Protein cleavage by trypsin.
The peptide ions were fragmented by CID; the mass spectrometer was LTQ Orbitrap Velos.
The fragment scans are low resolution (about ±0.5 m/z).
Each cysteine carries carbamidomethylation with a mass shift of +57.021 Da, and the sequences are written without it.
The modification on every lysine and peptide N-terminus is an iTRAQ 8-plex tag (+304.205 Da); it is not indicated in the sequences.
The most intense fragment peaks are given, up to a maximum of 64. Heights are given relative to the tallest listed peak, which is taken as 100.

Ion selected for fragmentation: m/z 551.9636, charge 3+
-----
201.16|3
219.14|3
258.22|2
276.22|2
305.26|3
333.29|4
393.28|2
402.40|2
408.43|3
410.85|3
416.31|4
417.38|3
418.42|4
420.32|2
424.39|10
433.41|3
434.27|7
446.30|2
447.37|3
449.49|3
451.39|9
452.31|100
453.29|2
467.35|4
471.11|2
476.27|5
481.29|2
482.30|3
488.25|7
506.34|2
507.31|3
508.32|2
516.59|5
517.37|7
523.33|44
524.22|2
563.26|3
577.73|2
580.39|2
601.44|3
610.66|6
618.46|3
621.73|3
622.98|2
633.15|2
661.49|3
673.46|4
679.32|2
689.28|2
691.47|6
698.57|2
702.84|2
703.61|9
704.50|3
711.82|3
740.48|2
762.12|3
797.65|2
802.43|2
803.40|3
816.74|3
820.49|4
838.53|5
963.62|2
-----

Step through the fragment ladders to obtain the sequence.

Precursor m/z 551.9636 at 3+ works out to 1652.869 Da neutral mass.

y series | from C-terminus | start H2O + H+ (19.018):
y2 276.22: +257.20 = tentatively A + W, or C(+57.02) + P, or E + Q, or R + T, order unknown
y3 333.29: +57.07 = G
y4 434.27: +100.98 = T
y5 563.26: +128.99 = E
y6 691.47: +128.21 = Q
y7 838.53: +147.06 = a mass that would fit F, or M(+15.99)
What is left from the last y ion to MH+: 815.35 = a stretch of undetermined residues

b series | from N-terminus | start H+ (1.007):
b1 418.42: +417.41 = L/I with the terminal +304.21
b2 517.37: +98.95 = V
b? 703.61: +186.24 = tentatively W, or A + D, or E + G, or S + V, order unknown
b? 816.74: +113.13 = L/I
b? 963.62: +146.88 = a mass that would fit F, or M(+15.99)

These singly charged ions give only part of the sequence: LV<gap 186.24>L<gap 146.88>QETG<gap 257.20>. L = Leu or Ile.

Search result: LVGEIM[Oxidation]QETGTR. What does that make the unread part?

Gap 186.24 -> GE (186.064)
Gap 146.88 -> M[Oxidation] (147.035)
Gap 257.20 -> TR (257.149)
Calculated mass 1652.871 Da; observed 1652.869 Da.

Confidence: secure
Ion assignments:
258.22 y2-H2O
276.22 y2
333.29 y3
416.31 y4-H2O
418.42 b1
434.27 y4
517.37 b2
563.26 y5
691.47 y6
703.61 b4
704.50 b4 isotope
816.74 b5
838.53 y7
963.62 b6